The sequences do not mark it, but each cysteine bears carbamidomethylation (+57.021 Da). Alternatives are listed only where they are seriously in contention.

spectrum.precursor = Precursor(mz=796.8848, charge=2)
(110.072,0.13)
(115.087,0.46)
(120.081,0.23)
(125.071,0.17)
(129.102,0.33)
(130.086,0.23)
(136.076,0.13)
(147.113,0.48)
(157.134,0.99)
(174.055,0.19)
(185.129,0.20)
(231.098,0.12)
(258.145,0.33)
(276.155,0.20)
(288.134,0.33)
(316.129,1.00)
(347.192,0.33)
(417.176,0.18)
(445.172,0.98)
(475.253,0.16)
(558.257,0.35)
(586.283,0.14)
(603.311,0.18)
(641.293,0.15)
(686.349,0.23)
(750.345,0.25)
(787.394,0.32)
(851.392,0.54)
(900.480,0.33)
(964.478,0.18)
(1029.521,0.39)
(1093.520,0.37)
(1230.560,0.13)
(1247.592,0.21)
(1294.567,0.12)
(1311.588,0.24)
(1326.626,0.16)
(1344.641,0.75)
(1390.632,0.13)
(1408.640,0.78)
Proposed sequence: ALPW[Dioxidation]ELTM[Oxidation]QQAEK
Confidence: 90%
Modifications: dioxidation on W4 and oxidation on M8
Formula: C69H109N17O24S
Theoretical neutral mass: 1591.7552 Da
Precursor mass error: -0.1 ppm
Explained intensity: 84%
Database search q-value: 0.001
Precursor neutral mass: 1591.755 Da
Ions assigned:
129.102	y(1)-H2O
130.086	y(1)-NH3
147.113	y(1)
157.134	a(2)
185.129	b(2)
258.145	y(2)-H2O
276.155	y(2)
288.134	internal-PW[Dioxidation]-CO
316.129	internal-PW[Dioxidation]
347.192	y(3)
445.172	internal-PW[Dioxidation]E
475.253	y(4)
558.257	internal-LPW[Dioxidation]E
586.283	y(5)-NH3
603.311	y(5)
686.349	y(6)-CH4SO
750.345	y(6)
787.394	y(7)-CH4SO
851.392	y(7)
900.480	y(8)-CH4SO
964.478	y(8)
1029.521	y(9)-CH4SO
1093.520	y(9)
1247.592	y(10)-CH4SO
1294.567	y(10)-NH3
1311.588	y(10)
1344.641	y(11)-CH4SO
1390.632	y(11)-H2O
1408.640	y(11)

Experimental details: The study covers Spodoptera frugiperda and Trichoplusia ni. Experimental condition: strain: Sf21; material: cells; extract: tryptic peptides, high pH reversed-phase prefractionated; method: MaxQuant Andromeda peak list, HCD FTMS. Proteins were cut into peptides with trypsin. Note that fragments of known charge are reported as if singly charged.